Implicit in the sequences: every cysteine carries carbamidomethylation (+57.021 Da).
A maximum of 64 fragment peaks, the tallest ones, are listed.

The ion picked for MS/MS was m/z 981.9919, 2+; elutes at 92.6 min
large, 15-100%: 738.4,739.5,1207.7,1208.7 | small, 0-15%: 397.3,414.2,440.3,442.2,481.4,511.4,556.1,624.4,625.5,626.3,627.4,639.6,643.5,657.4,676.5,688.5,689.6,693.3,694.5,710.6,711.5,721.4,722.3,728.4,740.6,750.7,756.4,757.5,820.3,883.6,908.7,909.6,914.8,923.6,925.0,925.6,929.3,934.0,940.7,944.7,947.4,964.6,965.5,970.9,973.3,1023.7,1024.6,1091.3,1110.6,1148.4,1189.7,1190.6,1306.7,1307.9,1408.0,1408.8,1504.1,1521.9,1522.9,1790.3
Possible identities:
1. AGEAINTVPSN[Deamidated]GYLEGTIR [fair]
Measured neutral mass: 1961.969 Da
Ion assignments:
ion	m/z
b5+	442.2
b7-H2O+	639.6
a8+	728.4
b8-H2O+	738.4
b8-NH3+	739.5
b8-NH3+ 13C	740.6
b8+	756.4
b8+ 13C	757.5
y8+	908.7
y9+	1023.7
y9+ 13C	1024.6
y11-H2O+	1189.7
y11-H2O+ 13C	1190.6
y11+	1207.7
y11+ 13C	1208.7
y12+	1306.7
y12+ 13C	1307.9
y13+	1408.0
y14-H2O+	1504.1
y14+	1521.9
y14+ 13C	1522.9

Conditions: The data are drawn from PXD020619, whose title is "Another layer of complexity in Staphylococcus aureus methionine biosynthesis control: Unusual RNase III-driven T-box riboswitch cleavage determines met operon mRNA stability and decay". Sample species: Staphylococcus aureus subsp. aureus str. Newman. The proteins had been digested by trypsin. Fragmentation mode: CID. Fragment tolerance: 0.5 m/z.